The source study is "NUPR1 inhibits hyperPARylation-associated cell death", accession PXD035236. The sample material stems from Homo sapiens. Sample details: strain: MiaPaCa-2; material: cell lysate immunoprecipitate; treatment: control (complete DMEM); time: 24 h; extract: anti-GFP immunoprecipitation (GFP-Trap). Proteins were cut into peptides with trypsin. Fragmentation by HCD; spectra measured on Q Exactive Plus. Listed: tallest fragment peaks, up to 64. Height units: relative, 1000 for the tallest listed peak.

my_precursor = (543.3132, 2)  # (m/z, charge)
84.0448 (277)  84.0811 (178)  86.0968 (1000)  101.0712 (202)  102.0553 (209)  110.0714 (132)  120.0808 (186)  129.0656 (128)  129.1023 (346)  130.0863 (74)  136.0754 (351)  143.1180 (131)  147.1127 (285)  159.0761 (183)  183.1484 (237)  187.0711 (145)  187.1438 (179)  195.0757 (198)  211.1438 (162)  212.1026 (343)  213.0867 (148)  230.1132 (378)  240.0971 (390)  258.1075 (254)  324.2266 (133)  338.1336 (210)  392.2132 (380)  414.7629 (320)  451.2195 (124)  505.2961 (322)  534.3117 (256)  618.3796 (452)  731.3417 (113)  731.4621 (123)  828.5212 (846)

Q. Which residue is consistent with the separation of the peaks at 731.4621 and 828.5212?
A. It works out to 97.0591, which fits proline (P) (residue mass 97.0528).

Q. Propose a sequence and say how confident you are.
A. QEPLLIGSTK (99%)

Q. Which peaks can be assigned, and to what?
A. 84.0448 [E-H2O immonium]; 84.0811 [K-NH3 immonium]; 86.0968 [L/I immonium]; 101.0712 [a_1]; 102.0553 [E immonium]; 129.1023 [y_1-H2O]; 130.0863 [y_1-NH3]; 147.1127 [y_1]; 183.1484 [int PL-CO]; 211.1438 [int PL]; 230.1132 [a_2]; 240.0971 [b_2-H2O]; 258.1075 [b_2]; 324.2266 [int PLL]; 338.1336 [b_3-NH3]; 392.2132 [y_4]; 414.7629 [y_8^2+]; 451.2195 [b_4-NH3]; 505.2961 [y_5]; 534.3117 [prec-H2O^2+]; 618.3796 [y_6]; 731.4621 [y_7]; 828.5212 [y_8]

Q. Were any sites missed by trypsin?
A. Zero.